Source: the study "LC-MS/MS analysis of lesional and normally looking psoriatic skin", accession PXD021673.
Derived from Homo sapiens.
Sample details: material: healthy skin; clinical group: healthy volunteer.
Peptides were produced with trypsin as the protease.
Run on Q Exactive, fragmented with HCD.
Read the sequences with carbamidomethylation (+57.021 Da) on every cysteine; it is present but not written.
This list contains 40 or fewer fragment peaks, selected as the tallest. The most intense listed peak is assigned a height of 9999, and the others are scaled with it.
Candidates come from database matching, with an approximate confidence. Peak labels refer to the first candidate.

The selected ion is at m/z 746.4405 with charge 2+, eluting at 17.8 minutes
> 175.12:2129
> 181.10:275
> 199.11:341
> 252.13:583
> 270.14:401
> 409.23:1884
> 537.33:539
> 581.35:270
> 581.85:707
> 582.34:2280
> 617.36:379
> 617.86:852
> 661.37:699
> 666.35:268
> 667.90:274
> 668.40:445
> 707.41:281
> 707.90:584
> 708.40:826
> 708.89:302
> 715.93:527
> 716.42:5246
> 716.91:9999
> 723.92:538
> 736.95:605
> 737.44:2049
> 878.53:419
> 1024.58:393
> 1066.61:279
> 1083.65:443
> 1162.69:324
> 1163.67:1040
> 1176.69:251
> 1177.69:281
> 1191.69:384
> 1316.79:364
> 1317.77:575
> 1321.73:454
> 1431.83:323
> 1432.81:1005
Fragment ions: 175.12: y1, 409.23: y3, 537.33: y4, 581.85: b12-H2O++, 582.34: y11++, 617.86: y12++, 661.37: y13++, 737.44: precursor-H2O++, 878.53: y8, 1066.61: y10, 1083.65: b11, 1162.69: b12-H2O, 1163.67: y11, 1317.77: b13, 1321.73: y13
Leading candidate: K(me3)SAPSTGGVKKPHR (very likely, 90%)
Modified residues: trimethylation on K1
Calculated monoisotopic mass: 1490.8681 Da
Precursor error: -1.1 ppm
Bond coverage: 8 of 13
Measured neutral mass: 1490.866 Da
Order taken from the database: S5-T6, G7-K10, P12-H13